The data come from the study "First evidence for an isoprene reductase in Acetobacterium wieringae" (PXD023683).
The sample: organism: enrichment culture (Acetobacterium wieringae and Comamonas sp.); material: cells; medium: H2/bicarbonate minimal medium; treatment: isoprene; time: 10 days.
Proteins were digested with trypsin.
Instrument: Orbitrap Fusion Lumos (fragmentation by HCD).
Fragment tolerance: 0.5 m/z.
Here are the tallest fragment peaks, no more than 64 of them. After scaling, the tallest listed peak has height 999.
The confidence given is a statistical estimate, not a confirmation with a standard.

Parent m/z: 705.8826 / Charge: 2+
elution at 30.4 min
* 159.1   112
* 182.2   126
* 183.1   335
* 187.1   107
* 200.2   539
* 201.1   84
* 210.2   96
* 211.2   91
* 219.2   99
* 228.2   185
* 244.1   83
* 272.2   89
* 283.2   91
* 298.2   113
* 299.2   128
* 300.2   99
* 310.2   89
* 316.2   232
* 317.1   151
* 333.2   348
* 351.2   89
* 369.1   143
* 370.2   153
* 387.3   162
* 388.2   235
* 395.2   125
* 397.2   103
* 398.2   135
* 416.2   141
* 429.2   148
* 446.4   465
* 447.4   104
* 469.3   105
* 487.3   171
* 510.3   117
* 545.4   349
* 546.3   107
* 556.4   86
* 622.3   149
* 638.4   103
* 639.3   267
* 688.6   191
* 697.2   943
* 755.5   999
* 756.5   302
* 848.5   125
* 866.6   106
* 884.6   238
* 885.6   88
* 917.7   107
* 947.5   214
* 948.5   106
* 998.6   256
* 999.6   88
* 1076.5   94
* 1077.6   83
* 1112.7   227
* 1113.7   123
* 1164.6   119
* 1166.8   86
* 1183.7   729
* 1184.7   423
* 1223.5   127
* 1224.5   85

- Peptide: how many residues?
  13 residues.

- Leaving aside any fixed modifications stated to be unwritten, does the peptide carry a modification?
  Negative.

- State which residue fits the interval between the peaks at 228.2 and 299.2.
  The separation is 71.0, consistent with alanine (A) at residue mass 71.0.

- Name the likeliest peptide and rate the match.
  QVANNEPIVLGEK (confident)

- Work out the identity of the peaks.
  y7 = 755.5, prec-H2O++ = 697.2, y11 = 1183.7, a2 = 200.2, y4 = 446.4, y11 13C = 1184.7, y5 = 545.4, y3 = 333.2, y7 13C = 756.5, b6-NH3 = 639.3, y9 = 998.6, y8 = 884.6, y3-NH3 = 316.2, y10 = 1112.7, b9-H2O = 947.5, b2 = 228.2, b3 = 299.2, b4-H2O = 395.2, b8-H2O = 848.5, y10 13C = 1113.7, b5-NH3 = 510.3, y5 13C = 546.3, b8 or y8-H2O = 866.6, y4 13C = 447.4, b6-H2O = 638.4, b2-H2O = 210.2, y9 13C = 999.6, y8 13C = 885.6

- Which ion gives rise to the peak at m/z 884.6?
  At m/z 884.6: y8, corresponding to the last 8 residues (EPIVLGEK), charge 1+.

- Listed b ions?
  b2 and b3.

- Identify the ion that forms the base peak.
  What appears at m/z 755.5 is y7, namely the last 7 residues (PIVLGEK), charge 1+.

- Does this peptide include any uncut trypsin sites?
  Count: 0.